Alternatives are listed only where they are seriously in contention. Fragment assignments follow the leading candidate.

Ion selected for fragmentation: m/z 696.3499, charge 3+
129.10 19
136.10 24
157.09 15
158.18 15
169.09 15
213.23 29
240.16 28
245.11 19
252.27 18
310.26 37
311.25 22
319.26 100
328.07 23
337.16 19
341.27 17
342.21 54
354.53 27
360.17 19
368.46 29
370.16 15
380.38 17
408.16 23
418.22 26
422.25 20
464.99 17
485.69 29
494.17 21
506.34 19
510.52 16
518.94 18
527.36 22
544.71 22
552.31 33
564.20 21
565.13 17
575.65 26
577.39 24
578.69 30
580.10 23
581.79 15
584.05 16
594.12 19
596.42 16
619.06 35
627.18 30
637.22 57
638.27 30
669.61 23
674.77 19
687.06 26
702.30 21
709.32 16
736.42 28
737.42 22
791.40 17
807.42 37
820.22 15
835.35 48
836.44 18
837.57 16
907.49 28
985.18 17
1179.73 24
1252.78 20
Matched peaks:
m/z 319.26: b5 2+
m/z 637.22: b5
m/z 835.35: b7
m/z 310.26: y2
m/z 807.42: a7
m/z 552.31: y4
m/z 638.27: b5 M+1
m/z 578.69: y10 2+
m/z 627.18: y11 2+
m/z 736.42: b6
m/z 907.49: y8
m/z 418.22: b7 2+ or b11 3+
m/z 136.10: imm Y
m/z 408.16: b3
m/z 422.25: y3-NH3
m/z 1252.78: y11
m/z 129.10: y1-H2O
m/z 581.79: b10-H2O 2+
Call: NRHNDVVPTM[Oxidation]AQGVIEYK
P(correct): 75%
Alternative assignments: NRHNDVVPTM[Oxidation]AQGVLEYK (20%)
The sequence fits with Ile and with Leu.
Precursor neutral mass: 2086.028 Da

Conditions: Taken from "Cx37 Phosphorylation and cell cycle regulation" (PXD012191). The sample was obtained from Mus musculus. The study maps phosphorylation sites on connexin 37 that regulate growth arrest, proliferation or death. Rat insulinoma cells inducibly expressing mouse Cx37 were induced with doxycycline for 24 h, left untreated or treated with a PKC activator (phorbol ester) or a PKC inhibitor (bisindolylmaleimide), and Cx37 was immunoprecipitated for phosphosite mapping. Acquisition instrument: Orbitrap Fusion Lumos. MS2 resolution: low (0.5 m/z tolerance).